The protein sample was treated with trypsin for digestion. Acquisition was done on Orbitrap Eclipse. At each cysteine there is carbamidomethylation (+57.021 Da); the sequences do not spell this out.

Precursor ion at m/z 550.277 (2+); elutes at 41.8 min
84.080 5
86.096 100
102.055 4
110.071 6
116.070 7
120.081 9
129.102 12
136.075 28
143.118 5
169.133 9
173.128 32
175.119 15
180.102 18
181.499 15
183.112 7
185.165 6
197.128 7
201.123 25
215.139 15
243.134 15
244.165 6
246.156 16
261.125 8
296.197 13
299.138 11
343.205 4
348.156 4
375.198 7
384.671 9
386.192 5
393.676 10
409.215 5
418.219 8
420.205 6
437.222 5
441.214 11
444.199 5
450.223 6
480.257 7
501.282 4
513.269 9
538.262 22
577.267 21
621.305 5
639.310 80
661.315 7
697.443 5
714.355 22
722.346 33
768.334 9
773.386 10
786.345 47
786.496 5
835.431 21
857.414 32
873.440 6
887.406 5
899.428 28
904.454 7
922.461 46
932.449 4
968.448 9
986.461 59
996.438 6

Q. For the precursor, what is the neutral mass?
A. 1098.539 Da = 2 × (m/z − 1.00728).

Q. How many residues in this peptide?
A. It contains 9 residues.

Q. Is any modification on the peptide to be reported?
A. Yes. Modification(s): oxidation on M4.

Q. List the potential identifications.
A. ISLM[Oxidation]TYEAR, probability 99%

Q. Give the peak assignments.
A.
175.119 y1
246.156 y2
375.198 y3
538.262 y4
639.310 y5
786.345 y6
393.676 y6^2+
899.428 y7
450.223 y7^2+
986.461 y8
201.123 b2
621.305 y5-H2O
722.346 y6-CH4SO
768.334 y6-H2O
384.671 y6-H2O^2+
835.431 y7-CH4SO
418.219 y7-CH4SO^2+
441.214 y7-H2O^2+
922.461 y8-CH4SO
968.448 y8-H2O
183.112 b2-H2O
296.197 b3-H2O
173.128 a2
261.125 internal-LM[Oxidation]
348.156 internal-SLM[Oxidation]
86.096 imm L/I
102.055 imm E
136.075 imm Y

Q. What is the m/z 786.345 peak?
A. m/z 786.345: y6, the last 6 residues (MTYEAR), charge 1+.

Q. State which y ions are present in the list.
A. y1, y2, y3, y4, y5, y6, y7 and y8.

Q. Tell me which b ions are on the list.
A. b2.

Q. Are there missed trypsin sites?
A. No missed cleavages.